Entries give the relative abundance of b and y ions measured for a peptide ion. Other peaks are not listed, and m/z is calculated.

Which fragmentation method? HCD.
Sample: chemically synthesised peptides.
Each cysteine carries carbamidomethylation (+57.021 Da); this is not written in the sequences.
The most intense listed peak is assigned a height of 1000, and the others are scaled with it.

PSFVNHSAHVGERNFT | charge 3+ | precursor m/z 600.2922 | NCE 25
m_z = 185.092 | h = 256 | annotation = b2
m_z = 332.160 | h = 54 | annotation = b3
m_z = 411.709 | h = 64 | annotation = y7(2+)
m_z = 480.238 | h = 152 | annotation = y8(2+)
m_z = 489.233 | h = 347 | annotation = b9(2+)
m_z = 515.757 | h = 61 | annotation = y9(2+)
m_z = 538.767 | h = 135 | annotation = b10(2+)
m_z = 559.273 | h = 82 | annotation = y10(2+)
m_z = 627.802 | h = 306 | annotation = y11(2+)
m_z = 682.331 | h = 63 | annotation = b6
m_z = 684.824 | h = 335 | annotation = y12(2+)
m_z = 709.850 | h = 116 | annotation = b13(2+)
m_z = 723.342 | h = 427 | annotation = y6
m_z = 734.358 | h = 557 | annotation = y13(2+)
m_z = 807.892 | h = 625 | annotation = y14(2+)
m_z = 822.410 | h = 270 | annotation = y7
m_z = 840.400 | h = 120 | annotation = b8
m_z = 840.406 | h = 120 | annotation = b15(2+)
m_z = 851.408 | h = 1000 | annotation = y15(2+)
m_z = 959.469 | h = 72 | annotation = y8

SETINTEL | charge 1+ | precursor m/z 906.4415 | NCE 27
m_z = 217.082 | h = 191 | annotation = b2
m_z = 261.145 | h = 185 | annotation = y2
m_z = 318.130 | h = 1000 | annotation = b3
m_z = 362.192 | h = 166 | annotation = y3
m_z = 431.214 | h = 407 | annotation = b4
m_z = 476.235 | h = 678 | annotation = y4
m_z = 545.257 | h = 439 | annotation = b5
m_z = 589.319 | h = 173 | annotation = y5
m_z = 646.304 | h = 644 | annotation = b6
m_z = 690.367 | h = 131 | annotation = y6
m_z = 775.347 | h = 348 | annotation = b7

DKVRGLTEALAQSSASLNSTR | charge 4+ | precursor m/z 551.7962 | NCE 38
m_z = 175.119 | h = 354 | annotation = y1
m_z = 244.129 | h = 36 | annotation = b2
m_z = 276.167 | h = 73 | annotation = y2
m_z = 295.666 | h = 28 | annotation = y5(2+)
m_z = 343.198 | h = 17 | annotation = b3
m_z = 363.199 | h = 239 | annotation = y3
m_z = 374.701 | h = 20 | annotation = y7(2+)
m_z = 385.730 | h = 24 | annotation = b7(2+)
m_z = 450.251 | h = 127 | annotation = b8(2+)
m_z = 457.253 | h = 28 | annotation = b13(3+)
m_z = 477.242 | h = 1000 | annotation = y4
m_z = 485.769 | h = 877 | annotation = b9(2+)
m_z = 486.263 | h = 354 | annotation = b14(3+)
m_z = 542.311 | h = 650 | annotation = b10(2+)
m_z = 577.830 | h = 300 | annotation = b11(2+)
m_z = 590.326 | h = 360 | annotation = y5
m_z = 621.329 | h = 22 | annotation = y18(3+)
m_z = 641.859 | h = 92 | annotation = b12(2+)
m_z = 669.404 | h = 42 | annotation = b6
m_z = 677.355 | h = 875 | annotation = b20(3+)
m_z = 677.358 | h = 875 | annotation = y6
m_z = 685.375 | h = 35 | annotation = b13(2+)
m_z = 748.395 | h = 458 | annotation = y7
m_z = 770.452 | h = 44 | annotation = b7
m_z = 835.427 | h = 209 | annotation = y8
m_z = 899.495 | h = 98 | annotation = b8
m_z = 922.459 | h = 242 | annotation = y9
m_z = 970.532 | h = 319 | annotation = b9
m_z = 1083.616 | h = 124 | annotation = b10
m_z = 1154.653 | h = 115 | annotation = b11

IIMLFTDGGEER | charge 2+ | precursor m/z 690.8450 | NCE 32
m_z = 175.119 | h = 228 | annotation = y1
m_z = 227.175 | h = 942 | annotation = b2
m_z = 304.162 | h = 145 | annotation = y2
m_z = 358.216 | h = 443 | annotation = b3
m_z = 471.300 | h = 27 | annotation = b4
m_z = 547.247 | h = 621 | annotation = y5
m_z = 577.761 | h = 23 | annotation = y10(2+)
m_z = 662.274 | h = 458 | annotation = y6
m_z = 763.322 | h = 672 | annotation = y7
m_z = 910.390 | h = 1000 | annotation = y8
m_z = 1023.474 | h = 501 | annotation = y9
m_z = 1154.515 | h = 667 | annotation = y10
m_z = 1267.599 | h = 41 | annotation = y11

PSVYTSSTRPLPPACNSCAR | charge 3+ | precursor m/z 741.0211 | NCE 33
m_z = 175.119 | h = 157 | annotation = y1
m_z = 185.092 | h = 391 | annotation = b2
m_z = 284.160 | h = 198 | annotation = b3
m_z = 447.224 | h = 45 | annotation = b4
m_z = 468.195 | h = 34 | annotation = y8(2+)
m_z = 516.721 | h = 197 | annotation = y9(2+)
m_z = 595.314 | h = 42 | annotation = b11(2+)
m_z = 750.364 | h = 35 | annotation = y13(2+)
m_z = 767.292 | h = 33 | annotation = y6
m_z = 793.880 | h = 162 | annotation = y14(2+)
m_z = 807.901 | h = 90 | annotation = b15(2+)
m_z = 837.396 | h = 358 | annotation = y15(2+)
m_z = 887.920 | h = 809 | annotation = y16(2+)
m_z = 935.382 | h = 138 | annotation = y8
m_z = 969.451 | h = 1000 | annotation = y17(2+)
m_z = 1018.986 | h = 501 | annotation = y18(2+)
m_z = 1032.435 | h = 192 | annotation = y9
m_z = 1062.502 | h = 769 | annotation = y19(2+)
m_z = 1189.621 | h = 37 | annotation = b11
m_z = 1242.572 | h = 155 | annotation = y11

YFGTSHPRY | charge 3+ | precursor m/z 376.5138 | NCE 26
m_z = 182.081 | h = 64 | annotation = y1
m_z = 218.121 | h = 13 | annotation = y3(2+)
m_z = 286.651 | h = 159 | annotation = y4(2+)
m_z = 311.139 | h = 59 | annotation = b2
m_z = 330.167 | h = 179 | annotation = y5(2+)
m_z = 338.182 | h = 28 | annotation = y2
m_z = 380.690 | h = 183 | annotation = y6(2+)
m_z = 409.201 | h = 1000 | annotation = y7(2+)
m_z = 435.235 | h = 791 | annotation = y3
m_z = 473.730 | h = 162 | annotation = b8(2+)
m_z = 482.735 | h = 804 | annotation = y8(2+)
m_z = 572.294 | h = 206 | annotation = y4
m_z = 659.326 | h = 270 | annotation = y5
m_z = 760.374 | h = 85 | annotation = y6
m_z = 817.395 | h = 125 | annotation = y7

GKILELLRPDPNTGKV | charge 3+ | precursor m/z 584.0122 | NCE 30
m_z = 118.086 | h = 45 | annotation = y1
m_z = 186.124 | h = 1000 | annotation = b2
m_z = 246.181 | h = 107 | annotation = y2
m_z = 299.208 | h = 326 | annotation = b3
m_z = 303.203 | h = 77 | annotation = y3
m_z = 404.250 | h = 55 | annotation = y4
m_z = 412.292 | h = 100 | annotation = b4
m_z = 414.217 | h = 8 | annotation = y8(2+)
m_z = 462.305 | h = 79 | annotation = b8(2+)
m_z = 492.267 | h = 40 | annotation = y9(2+)
m_z = 518.293 | h = 11 | annotation = y5
m_z = 541.334 | h = 42 | annotation = b5
m_z = 548.809 | h = 62 | annotation = y10(2+)
m_z = 568.345 | h = 185 | annotation = b10(2+)
m_z = 605.351 | h = 149 | annotation = y11(2+)
m_z = 615.346 | h = 507 | annotation = y6
m_z = 616.872 | h = 13 | annotation = b11(2+)
m_z = 654.419 | h = 33 | annotation = b6
m_z = 669.872 | h = 304 | annotation = y12(2+)
m_z = 673.893 | h = 48 | annotation = b12(2+)
m_z = 724.417 | h = 147 | annotation = b13(2+)
m_z = 726.414 | h = 778 | annotation = y13(2+)
m_z = 752.928 | h = 102 | annotation = b14(2+)
m_z = 767.503 | h = 22 | annotation = b7
m_z = 782.956 | h = 748 | annotation = y14(2+)
m_z = 816.975 | h = 22 | annotation = b15(2+)
m_z = 827.426 | h = 71 | annotation = y8
m_z = 923.604 | h = 23 | annotation = b8
m_z = 1096.611 | h = 8 | annotation = y10
m_z = 1135.683 | h = 16 | annotation = b10
m_z = 1209.695 | h = 9 | annotation = y11
m_z = 1338.738 | h = 13 | annotation = y12

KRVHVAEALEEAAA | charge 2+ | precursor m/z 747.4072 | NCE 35
m_z = 161.092 | h = 191 | annotation = y2
m_z = 232.129 | h = 34 | annotation = y3
m_z = 285.203 | h = 40 | annotation = b2
m_z = 361.172 | h = 13 | annotation = y4
m_z = 384.272 | h = 20 | annotation = b3
m_z = 410.743 | h = 241 | annotation = b7(2+)
m_z = 446.262 | h = 1000 | annotation = b8(2+)
m_z = 490.214 | h = 11 | annotation = y5
m_z = 502.804 | h = 521 | annotation = b9(2+)
m_z = 521.331 | h = 152 | annotation = b4
m_z = 567.325 | h = 666 | annotation = b10(2+)
m_z = 620.399 | h = 187 | annotation = b5
m_z = 631.846 | h = 604 | annotation = b11(2+)
m_z = 667.365 | h = 326 | annotation = b12(2+)
m_z = 691.436 | h = 168 | annotation = b6
m_z = 702.883 | h = 100 | annotation = b13(2+)
m_z = 820.479 | h = 257 | annotation = b7
m_z = 891.516 | h = 312 | annotation = b8
m_z = 1004.600 | h = 205 | annotation = b9
m_z = 1133.643 | h = 168 | annotation = b10
m_z = 1262.685 | h = 92 | annotation = b11
m_z = 1333.722 | h = 17 | annotation = b12

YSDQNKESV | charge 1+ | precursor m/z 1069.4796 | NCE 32
m_z = 462.256 | h = 638 | annotation = y4
m_z = 494.188 | h = 398 | annotation = b4
m_z = 576.299 | h = 378 | annotation = y5
m_z = 608.231 | h = 390 | annotation = b5
m_z = 736.326 | h = 230 | annotation = b6
m_z = 865.369 | h = 1000 | annotation = b7
m_z = 952.401 | h = 366 | annotation = b8

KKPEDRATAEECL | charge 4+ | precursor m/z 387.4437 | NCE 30
m_z = 129.102 | h = 362 | annotation = b2(2+)
m_z = 132.102 | h = 314 | annotation = y1
m_z = 257.197 | h = 178 | annotation = b2
m_z = 292.133 | h = 34 | annotation = y2
m_z = 309.507 | h = 21 | annotation = b8(3+)
m_z = 333.186 | h = 63 | annotation = b9(3+)
m_z = 376.200 | h = 130 | annotation = b10(3+)
m_z = 419.214 | h = 58 | annotation = b11(3+)
m_z = 463.756 | h = 62 | annotation = b8(2+)
m_z = 499.275 | h = 290 | annotation = b9(2+)
m_z = 563.796 | h = 1000 | annotation = b10(2+)
m_z = 628.318 | h = 453 | annotation = b11(2+)